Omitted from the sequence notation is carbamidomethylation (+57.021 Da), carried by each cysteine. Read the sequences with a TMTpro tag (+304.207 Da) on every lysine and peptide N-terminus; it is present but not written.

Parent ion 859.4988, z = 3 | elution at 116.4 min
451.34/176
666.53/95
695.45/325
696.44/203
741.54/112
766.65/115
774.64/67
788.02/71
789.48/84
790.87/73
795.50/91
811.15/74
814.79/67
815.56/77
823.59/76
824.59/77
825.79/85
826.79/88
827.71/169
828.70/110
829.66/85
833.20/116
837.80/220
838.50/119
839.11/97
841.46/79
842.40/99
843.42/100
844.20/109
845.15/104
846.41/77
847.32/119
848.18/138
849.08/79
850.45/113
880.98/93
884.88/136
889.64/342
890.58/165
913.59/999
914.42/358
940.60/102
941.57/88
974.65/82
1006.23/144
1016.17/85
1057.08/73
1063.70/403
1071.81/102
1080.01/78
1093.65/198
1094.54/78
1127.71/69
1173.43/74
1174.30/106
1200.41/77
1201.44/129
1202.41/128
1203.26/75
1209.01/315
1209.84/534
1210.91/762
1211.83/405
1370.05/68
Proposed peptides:
- LQSGVNTLQGFKEDK, 0.90
Modified residues: only the fixed ones
Molecular formula: C96[13C]21H193N23[15N]6O34
Calculated monoisotopic mass: 2575.4791 Da
Mass error: -1.8 ppm
Bonds covered: 9 of 14
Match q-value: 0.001
Order not fixed by the main ion series: S3-V5, T7-Q9, G10-F11
Fragment annotation: y1 451.34 | y3 695.45 | y4 1127.71 | y6^2 666.53 | y9^2 837.80 | y13^2 1016.17 | y14^2 1080.01 | b5 789.48 | b13^2 1006.23 | b14^2 1063.70

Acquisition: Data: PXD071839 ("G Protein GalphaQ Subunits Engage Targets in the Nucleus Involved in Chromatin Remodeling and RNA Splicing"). organism=Homo sapiens. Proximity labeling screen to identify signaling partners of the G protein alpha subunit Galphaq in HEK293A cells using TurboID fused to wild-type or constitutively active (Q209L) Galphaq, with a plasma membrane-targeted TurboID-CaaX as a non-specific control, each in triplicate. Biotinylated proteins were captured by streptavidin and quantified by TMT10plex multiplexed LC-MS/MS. The sample: strain: HEK293A; material: cells; extract: streptavidin pulldown of biotinylated proteins; multiplexed conditions: Galphaq(Q209L)-TurboID, Galphaq(wild type)-TurboID, TurboID-CaaX control. Enzymatic digestion was performed using trypsin. Acquisition details: instrument Orbitrap Fusion, fragmentation CID. Fragments were measured at unit resolution, so match them within 0.5 m/z.